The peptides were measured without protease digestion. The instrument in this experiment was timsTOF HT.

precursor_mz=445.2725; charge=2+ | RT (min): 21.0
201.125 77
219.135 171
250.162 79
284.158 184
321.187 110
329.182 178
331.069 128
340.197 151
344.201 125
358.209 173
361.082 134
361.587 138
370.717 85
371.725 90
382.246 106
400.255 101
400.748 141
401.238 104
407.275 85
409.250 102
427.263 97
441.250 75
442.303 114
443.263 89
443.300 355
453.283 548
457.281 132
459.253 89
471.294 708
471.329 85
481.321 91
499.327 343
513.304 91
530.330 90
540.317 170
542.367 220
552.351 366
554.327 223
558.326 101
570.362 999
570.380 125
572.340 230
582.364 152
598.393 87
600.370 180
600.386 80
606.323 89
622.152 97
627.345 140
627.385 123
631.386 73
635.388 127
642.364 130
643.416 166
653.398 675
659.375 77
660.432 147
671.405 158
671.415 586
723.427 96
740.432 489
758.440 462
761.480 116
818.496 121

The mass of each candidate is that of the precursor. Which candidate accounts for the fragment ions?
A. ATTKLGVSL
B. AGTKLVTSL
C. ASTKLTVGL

(B)

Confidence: 99%
Peak labels:
b6+ 570.36
b5+ 471.29
b7-H2O+ 653.40
b5-H2O+ 453.28
b8-H2O+ 740.43
b8+ 758.44
b6-H2O+ 552.35
a5+ 443.30
a6+ 542.37
b4+ 358.21
y2+ 219.14
a7+ 643.42
b7+ 671.41
b4-H2O+ 340.20
y6+ 660.43
y8-H2O++ 400.75
y8+ 818.50
y7+ 761.48
TKLV internal 442.30
y4-H2O+ 401.24
GTKL internal 400.26
b8-H2O++ 370.72
y2-H2O+ 201.13